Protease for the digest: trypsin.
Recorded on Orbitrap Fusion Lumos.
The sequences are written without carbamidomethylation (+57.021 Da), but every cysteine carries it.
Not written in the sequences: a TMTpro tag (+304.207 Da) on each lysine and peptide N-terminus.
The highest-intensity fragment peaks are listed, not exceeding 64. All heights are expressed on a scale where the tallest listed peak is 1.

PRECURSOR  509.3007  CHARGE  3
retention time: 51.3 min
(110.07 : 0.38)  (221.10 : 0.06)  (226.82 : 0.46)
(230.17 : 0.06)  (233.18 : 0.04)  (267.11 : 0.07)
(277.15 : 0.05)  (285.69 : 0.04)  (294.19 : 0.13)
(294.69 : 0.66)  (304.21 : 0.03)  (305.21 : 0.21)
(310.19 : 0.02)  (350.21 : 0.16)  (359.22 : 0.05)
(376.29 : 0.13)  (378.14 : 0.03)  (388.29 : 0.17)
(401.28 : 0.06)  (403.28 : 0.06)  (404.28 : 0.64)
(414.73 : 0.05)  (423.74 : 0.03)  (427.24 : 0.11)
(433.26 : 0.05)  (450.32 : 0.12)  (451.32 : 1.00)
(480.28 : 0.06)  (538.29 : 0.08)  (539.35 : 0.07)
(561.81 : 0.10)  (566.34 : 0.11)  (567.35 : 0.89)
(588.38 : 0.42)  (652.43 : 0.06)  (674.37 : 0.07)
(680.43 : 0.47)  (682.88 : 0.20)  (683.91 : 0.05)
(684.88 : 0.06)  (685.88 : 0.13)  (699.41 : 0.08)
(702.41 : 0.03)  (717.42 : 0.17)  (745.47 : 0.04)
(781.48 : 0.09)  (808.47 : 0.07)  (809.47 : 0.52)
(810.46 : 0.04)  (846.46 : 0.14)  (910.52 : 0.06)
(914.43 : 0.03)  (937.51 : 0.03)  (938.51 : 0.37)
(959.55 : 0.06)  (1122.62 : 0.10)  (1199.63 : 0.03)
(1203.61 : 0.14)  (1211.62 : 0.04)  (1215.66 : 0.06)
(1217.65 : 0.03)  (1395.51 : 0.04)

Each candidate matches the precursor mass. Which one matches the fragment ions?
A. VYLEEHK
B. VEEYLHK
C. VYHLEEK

Best fit: A
Series b and y, matched ions: 17 for A, 8 for B and 8 for C.

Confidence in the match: 99%
Explained peaks: 451.32: y1, 567.35: b2, 294.69: y2^2, 404.28: b1, 809.47: b4, 680.43: b3, 588.38: y2, 110.07: immonium H, 938.51: b5, 305.21: whole tag, 717.42: y3, 350.21: y3-H2O^2, 846.46: y4, 376.29: a1, 561.81: y6^2, 1122.62: y6, 781.48: a4, 699.41: y3-H2O, 538.29: b6^2, 267.11: int. EH, 539.35: a2, 959.55: y5, 910.52: a5, 480.28: y5^2, 652.43: a3, 414.73: y4-H2O^2, 359.22: y3^2, 277.15: int. YL, 423.74: y4^2